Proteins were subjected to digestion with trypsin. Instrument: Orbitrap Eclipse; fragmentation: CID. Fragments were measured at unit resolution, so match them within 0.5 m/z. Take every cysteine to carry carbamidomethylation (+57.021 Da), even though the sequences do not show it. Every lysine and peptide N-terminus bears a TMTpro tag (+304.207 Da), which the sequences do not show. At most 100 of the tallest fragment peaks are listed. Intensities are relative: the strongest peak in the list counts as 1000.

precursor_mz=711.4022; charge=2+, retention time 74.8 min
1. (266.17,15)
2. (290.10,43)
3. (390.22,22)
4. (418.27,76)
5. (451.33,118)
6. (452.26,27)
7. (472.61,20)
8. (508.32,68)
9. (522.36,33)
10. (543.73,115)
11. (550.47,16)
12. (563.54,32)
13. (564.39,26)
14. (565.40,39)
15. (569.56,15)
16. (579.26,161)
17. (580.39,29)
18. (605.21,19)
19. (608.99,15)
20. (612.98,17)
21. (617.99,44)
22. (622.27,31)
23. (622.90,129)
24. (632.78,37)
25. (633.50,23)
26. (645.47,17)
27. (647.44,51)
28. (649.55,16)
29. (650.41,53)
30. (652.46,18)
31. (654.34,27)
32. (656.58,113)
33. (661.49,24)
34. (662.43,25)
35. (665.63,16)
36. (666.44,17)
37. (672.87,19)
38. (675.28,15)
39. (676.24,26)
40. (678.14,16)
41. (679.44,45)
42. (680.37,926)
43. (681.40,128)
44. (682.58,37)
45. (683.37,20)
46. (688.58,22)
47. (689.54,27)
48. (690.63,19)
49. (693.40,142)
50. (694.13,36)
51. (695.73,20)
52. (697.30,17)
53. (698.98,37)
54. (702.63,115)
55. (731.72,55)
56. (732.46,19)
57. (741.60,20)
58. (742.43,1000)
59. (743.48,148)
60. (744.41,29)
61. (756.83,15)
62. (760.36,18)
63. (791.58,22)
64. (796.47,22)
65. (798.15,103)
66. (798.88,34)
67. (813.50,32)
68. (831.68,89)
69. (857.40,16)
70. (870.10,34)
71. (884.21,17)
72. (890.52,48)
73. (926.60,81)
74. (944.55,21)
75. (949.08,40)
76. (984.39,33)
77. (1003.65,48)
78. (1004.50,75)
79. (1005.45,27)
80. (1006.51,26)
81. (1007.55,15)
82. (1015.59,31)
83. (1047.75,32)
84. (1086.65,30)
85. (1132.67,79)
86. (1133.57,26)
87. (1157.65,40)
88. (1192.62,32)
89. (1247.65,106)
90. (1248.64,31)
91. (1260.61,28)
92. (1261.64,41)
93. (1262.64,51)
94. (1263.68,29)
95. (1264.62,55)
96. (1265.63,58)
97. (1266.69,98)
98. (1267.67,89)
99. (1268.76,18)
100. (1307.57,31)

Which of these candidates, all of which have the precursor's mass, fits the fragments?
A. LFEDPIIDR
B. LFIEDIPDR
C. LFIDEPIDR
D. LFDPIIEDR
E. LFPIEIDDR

Option D. Ion matches (b and y): 9 for A, 9 for B, 9 for C, 13 for D and 10 for E.

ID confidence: 99%
Ion assignments:
290.10 → y_2
742.43 → y_6
1004.50 → y_8
418.27 → b_1
565.40 → b_2
680.37 → b_3
890.52 → b_5
1003.65 → b_6
1132.67 → b_7
1247.65 → b_8
662.43 → b_3-H2O
390.22 → a_1
702.63 → parent-H2O^2
681.40 → b_3 13C
743.48 → y_6 13C
1005.45 → y_8 13C
1133.57 → b_7 13C
1248.64 → b_8 13C